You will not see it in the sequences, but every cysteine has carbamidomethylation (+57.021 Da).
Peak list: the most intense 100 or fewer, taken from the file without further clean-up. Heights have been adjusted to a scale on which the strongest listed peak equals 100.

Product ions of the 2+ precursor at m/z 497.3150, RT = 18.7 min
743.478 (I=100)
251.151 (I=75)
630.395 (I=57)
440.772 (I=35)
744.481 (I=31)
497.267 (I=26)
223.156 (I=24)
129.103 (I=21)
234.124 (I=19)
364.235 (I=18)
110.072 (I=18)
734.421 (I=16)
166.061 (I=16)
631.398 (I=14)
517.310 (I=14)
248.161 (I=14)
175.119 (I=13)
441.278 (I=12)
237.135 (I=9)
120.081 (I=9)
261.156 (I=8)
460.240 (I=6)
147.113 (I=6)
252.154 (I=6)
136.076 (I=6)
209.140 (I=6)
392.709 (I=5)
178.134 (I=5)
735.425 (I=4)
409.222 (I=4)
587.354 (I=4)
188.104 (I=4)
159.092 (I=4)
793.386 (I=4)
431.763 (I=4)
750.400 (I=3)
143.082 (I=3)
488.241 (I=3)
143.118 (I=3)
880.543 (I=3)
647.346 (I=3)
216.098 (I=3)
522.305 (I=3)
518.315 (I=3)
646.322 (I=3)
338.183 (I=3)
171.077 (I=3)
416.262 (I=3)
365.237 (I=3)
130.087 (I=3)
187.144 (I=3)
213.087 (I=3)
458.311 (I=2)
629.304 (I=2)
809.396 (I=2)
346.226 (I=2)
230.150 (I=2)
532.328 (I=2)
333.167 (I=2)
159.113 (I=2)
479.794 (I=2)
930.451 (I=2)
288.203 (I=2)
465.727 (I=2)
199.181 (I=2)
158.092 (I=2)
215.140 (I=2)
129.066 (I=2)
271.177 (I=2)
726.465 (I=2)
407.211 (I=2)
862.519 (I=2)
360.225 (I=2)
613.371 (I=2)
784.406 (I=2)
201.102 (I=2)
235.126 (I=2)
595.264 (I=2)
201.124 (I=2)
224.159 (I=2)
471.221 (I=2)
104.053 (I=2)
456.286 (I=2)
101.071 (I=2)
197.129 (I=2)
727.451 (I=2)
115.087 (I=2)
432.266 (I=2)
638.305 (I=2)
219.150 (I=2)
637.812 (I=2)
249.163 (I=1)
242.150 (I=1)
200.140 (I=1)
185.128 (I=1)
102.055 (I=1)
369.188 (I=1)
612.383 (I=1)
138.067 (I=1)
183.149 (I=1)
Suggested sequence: LHILTQLR
Confidence: near certain
Chemical formula: C45H80N14O11; Calculated monoisotopic mass: 992.6131 Da; Error: +2.4 ppm; Intensity explained: 61%; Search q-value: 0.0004; Protein match: DUF721 domain-containing protein (VC_2395, Q9KPH3); Order not shown by the fragments: none
Explained peaks:
743.478,y6+
251.151,b2+
630.395,y5+
440.772,y7++
744.481,y6+ iso1
223.156,a2+
364.235,b3+
110.072,imm H
631.398,y5+ iso1
517.310,y4+
175.119,y1+
441.278,y7++ iso1
252.154,b2+ iso1
431.763,y7-H2O++
880.543,y7+
518.315,y4+ iso1
416.262,y3+
365.237,b3+ iso1
187.144,int(LT-CO)
346.226,b3-H2O+
288.203,y2+
158.092,y1-NH3+
215.140,int(LT)
271.177,y2-NH3+
862.519,y7-H2O+
613.371,y5-NH3+
224.159,a2+ iso1
101.071,imm Q
197.129,int(LT-H2O)
432.266,y7-H2O++ iso1
242.150,int(QL)
612.383,y5-H2O+
Probably mixed in: MKFEAVLR, 2+, precursor 497.28. Ions: b3+ 407.211, y4+ 458.311, y5+ 587.354, y6+ 734.421

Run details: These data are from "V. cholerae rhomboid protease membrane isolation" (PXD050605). Organism: Vibrio cholerae O1 biovar El Tor str. N16961. Conditions of this sample: strain: N16961; material: membrane fraction; fraction: gel band 10. Protease: trypsin. The data come from Orbitrap Fusion Lumos.